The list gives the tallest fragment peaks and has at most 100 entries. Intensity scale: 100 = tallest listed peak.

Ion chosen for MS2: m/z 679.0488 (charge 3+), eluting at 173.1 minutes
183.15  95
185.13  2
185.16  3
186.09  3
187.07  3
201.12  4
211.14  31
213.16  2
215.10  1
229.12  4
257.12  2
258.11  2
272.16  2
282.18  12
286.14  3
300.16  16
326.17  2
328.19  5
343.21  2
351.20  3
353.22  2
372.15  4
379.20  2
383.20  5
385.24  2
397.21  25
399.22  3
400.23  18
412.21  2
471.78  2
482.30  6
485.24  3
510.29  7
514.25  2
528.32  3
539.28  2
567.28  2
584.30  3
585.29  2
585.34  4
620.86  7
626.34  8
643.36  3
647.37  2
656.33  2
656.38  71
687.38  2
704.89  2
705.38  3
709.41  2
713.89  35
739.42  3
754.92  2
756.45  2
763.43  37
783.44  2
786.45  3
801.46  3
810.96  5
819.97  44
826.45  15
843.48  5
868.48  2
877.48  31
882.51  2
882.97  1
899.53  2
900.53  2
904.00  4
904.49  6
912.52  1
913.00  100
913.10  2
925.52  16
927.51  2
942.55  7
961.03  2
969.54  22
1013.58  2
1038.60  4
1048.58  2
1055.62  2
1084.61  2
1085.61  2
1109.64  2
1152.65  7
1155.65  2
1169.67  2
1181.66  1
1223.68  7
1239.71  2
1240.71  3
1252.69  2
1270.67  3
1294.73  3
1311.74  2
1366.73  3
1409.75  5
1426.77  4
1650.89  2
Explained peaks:
y4: 400.23
y6 +SR: 643.36
y7 +L: 756.45
y8 +S: 843.48
y9 +V: 942.55
y9²⁺: 471.78
y10²⁺ +I: 528.32
y11 +N: 1169.67
y11²⁺: 585.34
y12 +A: 1240.71
y12²⁺: 620.86
y13 +A: 1311.74
y13²⁺: 656.38
y14 +D: 1426.77
y14²⁺: 713.89
y15²⁺ +V: 763.43
y16²⁺ +L: 819.97
y17²⁺ +D: 877.48
y18²⁺ +A: 913.00
y19²⁺ +I: 969.54
b2 +PI: 211.14
b3 +A: 282.18
b4 +D: 397.21
b5 +L: 510.29
y4-NH3: 383.20
y6-NH3: 626.34
y7-NH3: 739.42
y8-NH3: 826.45
y9-NH3: 925.52
y10-NH3: 1038.60
y11-NH3: 1152.65
y12-NH3: 1223.68
y13-NH3: 1294.73
y13-H2O²⁺: 647.37
y14-NH3: 1409.75
y14-H2O²⁺: 704.89
y14-NH3²⁺: 705.38
y16-H2O²⁺: 810.96
y17-H2O²⁺: 868.48
y18-H2O²⁺: 904.00
y18-NH3²⁺: 904.49
y19-NH3²⁺: 961.03
b4-H2O: 379.20
a2: 183.15
a5: 482.30
internal IA: 185.13
internal LV-CO: 185.16
internal AN: 186.09
internal AD: 187.07
internal SL: 201.12
internal LV: 213.16
internal VD: 215.10
internal DL: 229.12
internal AAN: 257.12
internal DAA: 258.11
internal VDA: 286.14
internal IAD: 300.16
internal DLV: 328.19
internal DAAN: 372.15
internal ADLV: 399.22
Call: PIADLVDAANIVSLSRPGAR, probability 99%
Chemical formula: C88H151N27O28
Theoretical neutral mass: 2034.1222 Da
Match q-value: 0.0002
Protein: Ribonuclease Y (rny, Q8KEF5)
Position in protein: 418-437
Termini: one end was not made by the enzyme
Order taken from the database: S15-R16, P17-R20

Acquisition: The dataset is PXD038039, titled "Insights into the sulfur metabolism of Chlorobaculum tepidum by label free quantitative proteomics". The biological material was derived from Chlorobaculum tepidum TLS. The sample: material: whole cell lysate; time: 40 hours post incubation. Proteolytic enzyme: trypsin. Acquired with HCD fragmentation.